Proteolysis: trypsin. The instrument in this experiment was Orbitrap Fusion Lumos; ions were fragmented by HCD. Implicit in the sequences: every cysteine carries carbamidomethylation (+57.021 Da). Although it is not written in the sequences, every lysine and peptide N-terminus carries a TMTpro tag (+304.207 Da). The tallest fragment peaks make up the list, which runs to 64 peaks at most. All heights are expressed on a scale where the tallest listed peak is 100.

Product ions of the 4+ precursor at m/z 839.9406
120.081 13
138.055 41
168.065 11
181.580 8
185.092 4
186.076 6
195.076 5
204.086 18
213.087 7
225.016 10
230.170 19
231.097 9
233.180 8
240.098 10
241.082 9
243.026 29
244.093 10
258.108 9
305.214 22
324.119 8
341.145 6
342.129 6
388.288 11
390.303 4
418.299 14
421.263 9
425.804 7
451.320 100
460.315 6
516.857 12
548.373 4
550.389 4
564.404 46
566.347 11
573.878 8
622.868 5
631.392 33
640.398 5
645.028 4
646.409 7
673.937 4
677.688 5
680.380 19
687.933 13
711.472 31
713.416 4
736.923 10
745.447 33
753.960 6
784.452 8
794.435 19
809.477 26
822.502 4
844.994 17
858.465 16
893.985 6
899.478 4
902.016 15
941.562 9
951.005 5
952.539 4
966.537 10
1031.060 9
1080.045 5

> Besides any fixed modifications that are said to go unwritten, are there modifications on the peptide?
Yes, this peptide has phosphorylation on S3.

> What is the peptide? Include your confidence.
* LKS(+79.97)LNDLDQANEEQETEFLK, probability 99%

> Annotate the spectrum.
m/z 120.08: imm(F)
m/z 213.09: int(ET-H2O)
m/z 231.10: int(ET)
m/z 240.10: int(EQ-H2O)
m/z 244.09: int(DQ)
m/z 258.11: int(EQ)
m/z 305.21: intact tag
m/z 390.30: a1
m/z 418.30: b1
m/z 425.80: b2++
m/z 451.32: y1
m/z 460.32: b3-H3PO4++
m/z 516.86: b4-H3PO4++
m/z 564.40: y2
m/z 573.88: b5-H3PO4++
m/z 622.87: b5++
m/z 631.39: b6-H3PO4++
m/z 680.38: b6++
m/z 687.93: b7-H3PO4++
m/z 711.47: y3
m/z 736.92: b7++
m/z 745.45: b8-H3PO4++
m/z 794.44: b8++
m/z 809.48: b9-H3PO4++
m/z 822.50: y4-H2O
m/z 844.99: b10-H3PO4++
m/z 858.47: b9++
m/z 893.99: b10++
m/z 902.02: b11-H3PO4++
m/z 941.56: y5
m/z 951.01: b11++
m/z 966.54: b12-H3PO4++
m/z 1031.06: b13-H3PO4++
m/z 1080.05: b13++